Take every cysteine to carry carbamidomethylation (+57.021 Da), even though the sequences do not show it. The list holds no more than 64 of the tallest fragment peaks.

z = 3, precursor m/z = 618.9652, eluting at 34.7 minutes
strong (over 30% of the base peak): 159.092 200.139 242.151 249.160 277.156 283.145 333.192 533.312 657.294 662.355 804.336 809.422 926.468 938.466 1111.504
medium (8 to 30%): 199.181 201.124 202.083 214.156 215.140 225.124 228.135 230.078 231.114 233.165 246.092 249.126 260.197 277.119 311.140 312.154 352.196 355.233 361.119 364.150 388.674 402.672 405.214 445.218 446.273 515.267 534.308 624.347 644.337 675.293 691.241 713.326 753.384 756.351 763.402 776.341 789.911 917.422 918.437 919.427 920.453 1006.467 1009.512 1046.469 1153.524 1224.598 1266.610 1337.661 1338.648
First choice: ITHYCELEFESLWK (0.99)
Mods: only the fixed ones
Chemical formula: C86H123N19O25S
Calculated mass: 1853.8658 Da
Precursor mass error: +4.3 ppm
Bonds covered: 11 of 13
Neutral mass: 1853.874 Da
Annotation:
mz,ion
159.092,W immonium
201.124,int SL
215.140,b2
249.126,b4-H2O^2
277.119,int EF
333.192,y2
352.196,b3
364.150,int FES
402.672,b6^2
405.214,y6^2
446.273,y3
515.267,b4
533.312,y4
644.337,y5-H2O
662.355,y5
675.293,b5
776.341,a6
804.336,b6
809.422,y6
917.422,b7
920.453,y7-H2O
938.466,y7
1046.469,b8
Probably mixed in: NDMNIIFSYVHESER/3 at m/z 618.62, with b2 230.078, b3 361.119, y5 657.294, y7 919.427, y8 1006.467, y9 1153.524, y10 1266.610

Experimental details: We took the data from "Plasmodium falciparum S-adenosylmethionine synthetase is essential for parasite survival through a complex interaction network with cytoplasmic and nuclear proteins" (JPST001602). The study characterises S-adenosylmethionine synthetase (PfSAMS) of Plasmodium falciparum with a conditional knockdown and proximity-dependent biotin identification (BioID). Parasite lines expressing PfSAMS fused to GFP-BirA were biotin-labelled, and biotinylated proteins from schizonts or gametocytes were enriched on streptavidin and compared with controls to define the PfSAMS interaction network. Recorded for this sample: organism: Plasmodium falciparum; strain: NF54; extract: streptavidin pull-down of biotinylated proteins; method: nanoLC-MS/MS Orbitrap Exploris 480 DDA positive mode. The digestion used trypsin. Fragmented using HCD.